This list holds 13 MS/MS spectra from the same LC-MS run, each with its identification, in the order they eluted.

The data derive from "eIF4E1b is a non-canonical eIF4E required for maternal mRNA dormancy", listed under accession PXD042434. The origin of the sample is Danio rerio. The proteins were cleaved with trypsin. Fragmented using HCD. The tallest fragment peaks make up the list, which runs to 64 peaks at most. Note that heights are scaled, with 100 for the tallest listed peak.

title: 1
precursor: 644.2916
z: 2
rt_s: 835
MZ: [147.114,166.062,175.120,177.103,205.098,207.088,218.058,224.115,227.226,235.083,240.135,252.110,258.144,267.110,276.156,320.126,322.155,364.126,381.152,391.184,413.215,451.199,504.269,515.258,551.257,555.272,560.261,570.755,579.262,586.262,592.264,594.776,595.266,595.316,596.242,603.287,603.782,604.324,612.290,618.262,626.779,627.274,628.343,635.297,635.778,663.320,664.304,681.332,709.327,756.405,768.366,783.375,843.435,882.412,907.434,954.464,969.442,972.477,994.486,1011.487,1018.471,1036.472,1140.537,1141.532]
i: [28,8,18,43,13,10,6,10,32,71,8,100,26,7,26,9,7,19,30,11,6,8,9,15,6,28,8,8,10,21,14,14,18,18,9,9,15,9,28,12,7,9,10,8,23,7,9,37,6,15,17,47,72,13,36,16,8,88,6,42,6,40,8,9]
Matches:
* NHESQIQEM[+15.9949]R, 99%
Molecular formula: C50H82N18O20S; Theoretical neutral mass: 1286.5673 Da; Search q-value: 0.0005; Organism: Danio rerio
Annotation:
ion	m/z
y_1	175.120
a_2	224.115
b_2-NH3	235.083
b_2	252.110
y_2	322.155
b_3-NH3	364.126
b_3	381.152
y_3	451.199
y_4-CH4SO	515.258
y_4	579.262
b_5	596.242
precursor-CH4SO++	612.290
y_5-CH4SO	628.343
precursor-NH3++	635.778
a_6	681.332
b_6	709.327
y_6-CH4SO	756.405
y_7-CH4SO	843.435
y_7	907.434
y_8-CH4SO	972.477
y_8-H2O	1018.471
y_8	1036.472

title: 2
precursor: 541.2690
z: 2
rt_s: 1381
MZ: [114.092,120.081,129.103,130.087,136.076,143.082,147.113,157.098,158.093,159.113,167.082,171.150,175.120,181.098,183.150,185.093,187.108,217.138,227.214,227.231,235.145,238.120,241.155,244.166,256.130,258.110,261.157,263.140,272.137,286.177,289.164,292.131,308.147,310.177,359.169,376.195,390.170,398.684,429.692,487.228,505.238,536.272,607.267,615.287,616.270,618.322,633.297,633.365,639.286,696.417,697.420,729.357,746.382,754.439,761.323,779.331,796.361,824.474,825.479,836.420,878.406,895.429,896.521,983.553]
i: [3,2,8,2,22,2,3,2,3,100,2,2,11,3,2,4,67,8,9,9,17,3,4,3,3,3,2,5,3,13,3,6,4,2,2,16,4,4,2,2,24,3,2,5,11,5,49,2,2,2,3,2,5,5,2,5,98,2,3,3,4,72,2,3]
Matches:
* SVVYQESNR, 99%
Molecular formula: C45H72N14O17; Theoretical neutral mass: 1080.5200 Da; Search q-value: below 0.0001; Organism: Danio rerio
Annotation:
ion	m/z
imm. Y	136.076
y_1-NH3	158.093
a_2	159.113
y_1	175.120
b_2	187.108
internal-VY-CO	235.145
internal-QE	258.110
internal-VY	263.140
y_2-NH3	272.137
b_3	286.177
y_2	289.164
internal-YQ	292.131
y_5-H2O++	308.147
y_3-NH3	359.169
y_3	376.195
y_6-NH3++	390.170
y_6++	398.684
y_4-H2O	487.228
y_4	505.238
y_5-H2O	615.287
y_5-NH3	616.270
y_5	633.297
y_6-NH3	779.331
y_6	796.361
y_7-NH3	878.406
y_7	895.429

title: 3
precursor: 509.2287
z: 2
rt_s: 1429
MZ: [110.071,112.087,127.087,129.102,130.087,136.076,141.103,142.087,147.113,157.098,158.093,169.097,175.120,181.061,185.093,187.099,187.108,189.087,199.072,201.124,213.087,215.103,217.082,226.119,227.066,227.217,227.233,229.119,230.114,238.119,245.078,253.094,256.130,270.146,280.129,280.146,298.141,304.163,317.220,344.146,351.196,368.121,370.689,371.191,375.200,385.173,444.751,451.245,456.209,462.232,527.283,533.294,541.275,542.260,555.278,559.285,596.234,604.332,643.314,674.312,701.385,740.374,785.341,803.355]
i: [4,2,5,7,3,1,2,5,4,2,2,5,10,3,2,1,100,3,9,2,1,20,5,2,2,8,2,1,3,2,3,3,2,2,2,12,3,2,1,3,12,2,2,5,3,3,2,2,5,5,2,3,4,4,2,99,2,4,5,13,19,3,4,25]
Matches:
* DVEDPSAER, 99%
Molecular formula: C40H64N12O19; Theoretical neutral mass: 1016.4411 Da; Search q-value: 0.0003; Organism: Danio rerio
Annotation:
ion	m/z
imm. R-NH3	112.087
internal-PS-CO	157.098
y_1-NH3	158.093
y_1	175.120
internal-PS	185.093
a_2	187.108
internal-VE-CO	201.124
internal-DP	213.087
b_2	215.103
internal-ED-H2O	227.066
internal-VE	229.119
internal-PSA-H2O	238.119
internal-ED	245.078
internal-PSA	256.130
y_5++	280.146
y_2	304.163
b_3	344.146
y_3	375.200
internal-PSAE	385.173
y_4	462.232
y_5-H2O	541.275
y_5-NH3	542.260
y_5	559.285
y_6	674.312
y_7-H2O	785.341
y_7	803.355
Likely interfering peptide: ESVPASEAVK/2 at m/z 508.77, with y_1 147.113, b_2 217.082, y_3 317.220, y_5 533.294, y_6 604.332, y_7 701.385

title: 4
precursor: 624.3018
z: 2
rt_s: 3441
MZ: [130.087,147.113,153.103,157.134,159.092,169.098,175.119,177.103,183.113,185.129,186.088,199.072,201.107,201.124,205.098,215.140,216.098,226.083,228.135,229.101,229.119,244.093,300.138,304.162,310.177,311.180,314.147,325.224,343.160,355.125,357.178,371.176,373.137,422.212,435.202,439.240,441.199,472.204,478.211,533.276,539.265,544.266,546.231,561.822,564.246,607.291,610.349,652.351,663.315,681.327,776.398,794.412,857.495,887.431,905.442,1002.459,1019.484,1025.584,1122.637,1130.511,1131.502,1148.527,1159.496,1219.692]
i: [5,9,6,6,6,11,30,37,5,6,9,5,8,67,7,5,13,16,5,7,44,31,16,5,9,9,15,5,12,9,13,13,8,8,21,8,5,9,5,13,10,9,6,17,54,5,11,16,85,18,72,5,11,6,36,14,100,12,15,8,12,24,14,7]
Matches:
* VENELVEMER, 99%
Molecular formula: C51H86N14O20S; Theoretical neutral mass: 1246.5864 Da; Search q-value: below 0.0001; Organism: Danio rerio
Annotation:
ion	m/z
y_1	175.119
a_2	201.124
internal-EN-CO	216.098
internal-EN-H2O	226.083
b_2	229.119
internal-EN	244.093
y_2	304.162
b_3	343.160
internal-ENE-H2O	355.125
internal-NEL	357.178
internal-ENE	373.137
y_3	435.202
b_4	472.204
y_4-H2O	546.231
y_4	564.246
y_5	663.315
y_6	776.398
y_7-H2O	887.431
y_7	905.442
y_8-NH3	1002.459
y_8	1019.484
y_9-H2O	1130.511
y_9-NH3	1131.502
y_9	1148.527

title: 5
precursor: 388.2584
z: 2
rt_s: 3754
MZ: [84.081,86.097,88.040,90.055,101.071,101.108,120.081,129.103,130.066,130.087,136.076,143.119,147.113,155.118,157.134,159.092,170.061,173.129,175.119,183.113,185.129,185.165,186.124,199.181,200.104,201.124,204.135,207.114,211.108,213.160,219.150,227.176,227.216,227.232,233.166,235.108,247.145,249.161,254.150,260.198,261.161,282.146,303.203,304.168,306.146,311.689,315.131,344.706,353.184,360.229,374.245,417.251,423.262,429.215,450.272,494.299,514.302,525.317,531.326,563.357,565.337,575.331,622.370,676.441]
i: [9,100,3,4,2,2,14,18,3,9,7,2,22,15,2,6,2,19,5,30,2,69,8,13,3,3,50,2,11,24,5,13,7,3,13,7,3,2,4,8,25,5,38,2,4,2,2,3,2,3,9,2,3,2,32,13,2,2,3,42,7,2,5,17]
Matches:
* VLIFVGK, 99%
Molecular formula: C39H66N8O8; Theoretical neutral mass: 774.5004 Da; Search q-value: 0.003; Organism: Danio rerio
Annotation:
ion	m/z
imm. K-NH3	84.081
imm. L/I	86.097
imm. K	101.108
imm. F	120.081
y_1-H2O	129.103
y_1-NH3	130.087
y_1	147.113
a_2	185.165
y_2-H2O	186.124
internal-LI-CO	199.181
y_2	204.135
b_2	213.160
internal-FV-CO	219.150
internal-LI	227.176
internal-IF-CO	233.166
internal-FV	247.145
internal-IF	261.161
y_3	303.203
internal-FVG	304.168
internal-IFV	360.229
internal-LIF	374.245
internal-IFVG	417.251
y_4	450.272
y_5	563.357
y_6	676.441

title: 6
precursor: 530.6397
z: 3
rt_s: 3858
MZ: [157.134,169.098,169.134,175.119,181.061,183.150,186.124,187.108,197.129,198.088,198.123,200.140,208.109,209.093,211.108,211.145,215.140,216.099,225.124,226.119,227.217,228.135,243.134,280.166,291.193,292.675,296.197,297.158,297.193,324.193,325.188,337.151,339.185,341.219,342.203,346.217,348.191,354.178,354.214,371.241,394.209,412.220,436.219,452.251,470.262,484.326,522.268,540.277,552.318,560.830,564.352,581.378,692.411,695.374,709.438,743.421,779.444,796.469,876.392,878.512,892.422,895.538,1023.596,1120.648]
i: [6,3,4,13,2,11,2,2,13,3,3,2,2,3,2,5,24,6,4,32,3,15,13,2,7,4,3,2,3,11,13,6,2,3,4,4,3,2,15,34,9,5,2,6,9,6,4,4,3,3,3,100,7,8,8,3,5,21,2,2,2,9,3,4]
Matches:
* EIVQPQVSQPLPVR, 99%
Molecular formula: C71H120N20O21; Theoretical neutral mass: 1588.8937 Da; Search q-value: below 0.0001
Annotation:
ion	m/z
internal-VS-H2O	169.098
internal-PV-CO	169.134
y_1	175.119
internal-PL-CO	183.150
y_3++	186.124
internal-VS	187.108
internal-PV	197.129
internal-SQ-H2O	198.088
internal-QP-CO	198.123
internal-VQ-CO	200.140
internal-PL	211.145
a_2	215.140
internal-SQ	216.099
b_2-H2O	225.124
internal-QP	226.119
internal-VQ	228.135
b_2	243.134
y_5++	291.193
b_3-H2O	324.193
internal-VQP	325.188
internal-IVQ	341.219
b_3	342.203
internal-QPQ	354.178
y_3-NH3	354.214
y_3	371.241
internal-PQVS	412.220
b_4-H2O	452.251
b_4	470.262
y_4	484.326
internal-PQVSQ	540.277
y_10-NH3++	552.318
y_10++	560.830
y_5-NH3	564.352
y_5	581.378
y_6-NH3	692.411
b_6	695.374
y_6	709.438
y_7-NH3	779.444
y_7	796.469
y_8-NH3	878.512
y_8	895.538
y_9	1023.596
y_10	1120.648

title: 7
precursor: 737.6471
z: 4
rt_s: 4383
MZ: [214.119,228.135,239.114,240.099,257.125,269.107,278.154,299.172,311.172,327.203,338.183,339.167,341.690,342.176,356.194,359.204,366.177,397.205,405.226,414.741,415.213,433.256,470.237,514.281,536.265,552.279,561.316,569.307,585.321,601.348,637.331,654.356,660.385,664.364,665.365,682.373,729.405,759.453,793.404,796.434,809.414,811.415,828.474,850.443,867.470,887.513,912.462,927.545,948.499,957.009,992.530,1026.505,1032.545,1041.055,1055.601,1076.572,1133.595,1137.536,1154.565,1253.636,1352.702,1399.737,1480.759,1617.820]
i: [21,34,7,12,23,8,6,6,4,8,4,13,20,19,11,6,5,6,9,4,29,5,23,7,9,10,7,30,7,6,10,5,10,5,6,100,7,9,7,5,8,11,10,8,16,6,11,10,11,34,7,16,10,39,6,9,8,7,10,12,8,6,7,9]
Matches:
* NVQQVINAPAPVVHQVVQNTEPAVHMK, 99%
Molecular formula: C129H211N39O38S; Theoretical neutral mass: 2946.5498 Da; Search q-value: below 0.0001; Organism: Danio rerio
Annotation:
ion	m/z
b_2	214.119
internal-VQ	228.135
internal-QQ	257.125
internal-HM	269.107
y_2	278.154
internal-INA	299.172
internal-VIN	327.203
y_6++	341.690
b_3	342.176
internal-VQQ	356.194
y_7-H2O++	397.205
internal-PAVH	405.226
y_3	415.213
internal-PVVH	433.256
b_4	470.237
y_4	514.281
internal-PAVHM	536.265
b_5-NH3	552.279
internal-PVVHQ	561.316
b_5	569.307
y_5	585.321
internal-PAPVVH	601.348
internal-PVVHQV	660.385
b_6-NH3	665.365
y_6	682.373
y_7-H2O	793.404
b_7	796.434
y_14++	809.414
y_7	811.415
b_8-NH3	850.443
b_8	867.470
y_8	912.462
y_17-NH3++	948.499
y_17++	957.009
y_18++	992.530
y_9	1026.505
y_19-NH3++	1032.545
y_19++	1041.055
y_20++	1076.572
b_21++	1133.595
y_10-NH3	1137.536
y_10	1154.565
y_11	1253.636
y_12	1352.702
y_13	1480.759
y_14	1617.820

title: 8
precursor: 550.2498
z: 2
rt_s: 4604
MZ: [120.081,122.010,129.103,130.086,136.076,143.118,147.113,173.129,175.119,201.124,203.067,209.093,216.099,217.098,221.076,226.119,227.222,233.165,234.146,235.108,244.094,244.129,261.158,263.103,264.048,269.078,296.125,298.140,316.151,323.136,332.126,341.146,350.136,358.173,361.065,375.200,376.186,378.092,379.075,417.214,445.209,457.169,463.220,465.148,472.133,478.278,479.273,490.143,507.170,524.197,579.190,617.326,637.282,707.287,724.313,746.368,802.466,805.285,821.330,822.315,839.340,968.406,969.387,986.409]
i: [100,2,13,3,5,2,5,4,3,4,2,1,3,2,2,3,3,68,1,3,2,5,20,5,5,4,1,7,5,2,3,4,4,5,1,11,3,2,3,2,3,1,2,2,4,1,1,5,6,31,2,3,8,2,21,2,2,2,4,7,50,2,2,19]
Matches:
* LFDSIC[+45.9877]NNK, 90%
Annotation:
ion	m/z
imm. F	120.081
y_1-H2O	129.103
y_1-NH3	130.086
y_1	147.113
internal-SI-CO	173.129
internal-SI	201.124
internal-DS	203.067
a_2	233.165
internal-FD-CO	235.108
y_2-NH3	244.129
b_2	261.158
internal-FD	263.103
internal-C[+45.9877]N	264.048
internal-DSI-H2O	298.140
internal-DSI	316.151
internal-FDS-H2O	332.126
internal-FDS	350.136
b_3-H2O	358.173
y_3	375.200
b_3	376.186
internal-C[+45.9877]NN	378.092
b_4-H2O	445.209
b_4	463.220
internal-DSIC[+45.9877]	465.148
y_4-NH3	507.170
y_4	524.197
y_5	637.282
b_6-H2O	707.287
y_6	724.313
b_7-H2O	821.330
b_7-NH3	822.315
b_7	839.340
y_8-H2O	968.406
y_8-NH3	969.387
y_8	986.409

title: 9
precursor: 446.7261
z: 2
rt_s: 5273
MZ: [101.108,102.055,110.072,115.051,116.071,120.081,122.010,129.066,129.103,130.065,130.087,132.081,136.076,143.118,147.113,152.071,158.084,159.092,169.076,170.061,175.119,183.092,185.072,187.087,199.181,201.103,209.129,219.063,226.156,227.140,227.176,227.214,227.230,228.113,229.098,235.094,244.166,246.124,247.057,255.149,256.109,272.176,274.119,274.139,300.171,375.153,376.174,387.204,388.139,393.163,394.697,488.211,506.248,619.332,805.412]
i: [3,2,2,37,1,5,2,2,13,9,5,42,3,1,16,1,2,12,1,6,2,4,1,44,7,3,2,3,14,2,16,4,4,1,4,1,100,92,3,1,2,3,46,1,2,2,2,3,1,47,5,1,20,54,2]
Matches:
* SWLLC[+45.9877]PK, 90%
Annotation:
ion	m/z
imm. K	101.108
y_1-H2O	129.103
y_1-NH3	130.087
y_1	147.113
imm. W	159.092
internal-LL-CO	199.181
internal-C[+45.9877]P-CO	219.063
y_2-H2O	226.156
y_2-NH3	227.140
internal-LL	227.176
y_2	244.166
a_2	246.124
internal-C[+45.9877]P	247.057
b_2-H2O	256.109
internal-WL-CO	272.176
b_2	274.119
internal-WL	300.171
y_3-H2O	375.153
internal-LLC[+45.9877]	376.174
b_3	387.204
y_3	393.163
y_6-NH3++	394.697
y_4	506.248
y_5	619.332
y_6	805.412

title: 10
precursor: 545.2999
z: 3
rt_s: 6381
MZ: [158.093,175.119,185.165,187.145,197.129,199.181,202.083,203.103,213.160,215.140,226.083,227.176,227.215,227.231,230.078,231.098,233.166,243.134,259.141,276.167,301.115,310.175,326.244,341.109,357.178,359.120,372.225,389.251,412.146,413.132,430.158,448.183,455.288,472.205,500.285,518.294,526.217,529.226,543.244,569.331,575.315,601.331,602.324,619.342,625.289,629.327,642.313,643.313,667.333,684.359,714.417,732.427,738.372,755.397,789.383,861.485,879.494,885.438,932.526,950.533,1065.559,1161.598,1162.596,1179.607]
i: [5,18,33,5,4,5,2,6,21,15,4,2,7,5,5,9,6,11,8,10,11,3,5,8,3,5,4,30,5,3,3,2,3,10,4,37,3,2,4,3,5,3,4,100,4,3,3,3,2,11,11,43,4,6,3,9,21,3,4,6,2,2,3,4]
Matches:
* VLLENDAFLTELTR, 99%
Molecular formula: C73H120N18O24; Theoretical neutral mass: 1632.8723 Da; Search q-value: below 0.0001; Organism: Danio rerio
Annotation:
ion	m/z
y_1-NH3	158.093
y_1	175.119
a_2	185.165
internal-LT-CO	187.145
internal-LT-H2O	197.129
internal-LL-CO	199.181
internal-ND-CO	202.083
internal-TE-CO	203.103
b_2	213.160
internal-LT	215.140
internal-LL	227.176
internal-ND	230.078
internal-TE	231.098
internal-LE	243.134
y_2-NH3	259.141
y_2	276.167
internal-NDA	301.115
y_5++	310.175
b_3	326.244
internal-END-H2O	341.109
internal-LEN	357.178
internal-END	359.120
y_3-NH3	372.225
y_3	389.251
internal-ENDA	430.158
internal-NDAF	448.183
b_4	455.288
internal-LEND	472.205
y_4-H2O	500.285
y_4	518.294
b_5	569.331
y_5-H2O	601.331
y_5	619.342
b_6-NH3	667.333
b_6	684.359
y_6-H2O	714.417
y_6	732.427
b_7-NH3	738.372
b_7	755.397
y_7-H2O	861.485
y_7	879.494
b_8-NH3	885.438
y_8-H2O	932.526
y_8	950.533
y_9	1065.559
y_10-H2O	1161.598
y_10-H2O isotope	1162.596
y_10	1179.607

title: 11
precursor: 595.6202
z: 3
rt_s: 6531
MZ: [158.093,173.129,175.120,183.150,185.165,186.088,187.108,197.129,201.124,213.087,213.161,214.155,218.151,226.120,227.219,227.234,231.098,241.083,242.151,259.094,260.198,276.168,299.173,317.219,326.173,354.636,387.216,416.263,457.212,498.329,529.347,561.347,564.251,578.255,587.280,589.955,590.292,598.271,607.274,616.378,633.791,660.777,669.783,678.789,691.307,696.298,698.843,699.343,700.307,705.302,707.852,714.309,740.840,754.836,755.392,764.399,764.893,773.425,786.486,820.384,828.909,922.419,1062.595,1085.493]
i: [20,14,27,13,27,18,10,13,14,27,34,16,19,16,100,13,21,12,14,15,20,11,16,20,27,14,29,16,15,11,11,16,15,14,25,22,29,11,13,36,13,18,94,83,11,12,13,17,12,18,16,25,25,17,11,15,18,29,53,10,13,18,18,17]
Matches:
* NALSNSLYC[+45.9877]PDIMLGK, 90%
Organism: Danio rerio
Annotation:
ion	m/z
a_2	158.093
b_2	186.088
y_2-NH3	187.108
b_3	299.173
y_3	317.219
y_7++	387.216
y_5	561.347
b_6	587.280
y_7	773.425
y_8	922.419
y_9	1085.493
Likely interfering peptide: VLVVSPQFEGLSLLQR/3 at m/z 595.68, with y_1 175.120, b_2 213.161, y_3 416.263, b_5 498.329, y_4 529.347, y_5 616.378, y_7 786.486, y_9 1062.595

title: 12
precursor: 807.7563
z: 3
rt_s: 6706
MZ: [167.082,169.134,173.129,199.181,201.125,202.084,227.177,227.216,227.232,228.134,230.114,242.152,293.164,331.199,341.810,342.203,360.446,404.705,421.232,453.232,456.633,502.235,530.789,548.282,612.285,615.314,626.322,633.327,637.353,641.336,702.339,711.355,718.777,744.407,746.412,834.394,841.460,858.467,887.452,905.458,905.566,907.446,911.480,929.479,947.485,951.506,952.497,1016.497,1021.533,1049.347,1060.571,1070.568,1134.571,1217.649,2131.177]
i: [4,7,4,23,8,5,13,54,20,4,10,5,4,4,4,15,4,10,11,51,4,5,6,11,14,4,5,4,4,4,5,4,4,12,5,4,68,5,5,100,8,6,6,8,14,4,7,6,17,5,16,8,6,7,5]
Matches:
* LLDFGSLSNLQVTQPPVGM[+15.9949]NFK, 99%
Molecular formula: C109H173N27O33S; Theoretical neutral mass: 2420.2410 Da; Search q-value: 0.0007; Organism: Danio rerio
Annotation:
ion	m/z
internal-SL-CO	173.129
a_2	199.181
internal-SL	201.125
internal-SN	202.084
b_2	227.177
internal-NL	228.134
internal-TQ	230.114
internal-LQ	242.152
b_3	342.203
y_7++	404.705
y_8-CH4SO++	421.232
y_8++	453.232
y_5-CH4SO	548.282
y_5	612.285
b_6-H2O	615.314
b_6	633.327
y_6	711.355
y_7-CH4SO	744.407
b_7	746.412
y_8-CH4SO	841.460
y_8	905.458
b_9-H2O	929.479
b_9	947.485
y_9-NH3	1016.497
b_10	1060.571
y_10-CH4SO	1070.568
y_10	1134.571

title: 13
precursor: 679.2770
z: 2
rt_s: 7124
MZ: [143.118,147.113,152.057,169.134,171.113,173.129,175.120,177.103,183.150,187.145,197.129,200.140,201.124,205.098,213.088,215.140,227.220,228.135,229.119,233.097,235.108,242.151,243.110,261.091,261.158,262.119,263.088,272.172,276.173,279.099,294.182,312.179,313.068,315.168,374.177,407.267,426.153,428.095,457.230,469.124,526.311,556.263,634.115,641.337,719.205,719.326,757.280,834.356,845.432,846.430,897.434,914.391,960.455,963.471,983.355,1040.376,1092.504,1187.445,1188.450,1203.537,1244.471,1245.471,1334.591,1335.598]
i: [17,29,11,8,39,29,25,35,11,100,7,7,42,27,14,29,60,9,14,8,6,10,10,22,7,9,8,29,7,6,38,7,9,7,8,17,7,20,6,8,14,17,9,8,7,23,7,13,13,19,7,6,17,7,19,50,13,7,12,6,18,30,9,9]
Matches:
* LGFGC[+45.9877]DYC[+45.9877]LFK, 90%
Organism: Danio rerio
Annotation:
ion	m/z
a_2	143.118
y_1	147.113
b_2	171.113
internal-GFG	262.119
y_2-H2O	276.173
y_2	294.182
y_3	407.267
internal-YC[+45.9877]L	426.153
internal-C[+45.9877]DY	428.095
internal-FGC[+45.9877]D	469.124
y_4	556.263
y_5	719.326
y_6	834.356
y_7	983.355
y_8	1040.376
y_9	1187.445
y_10	1244.471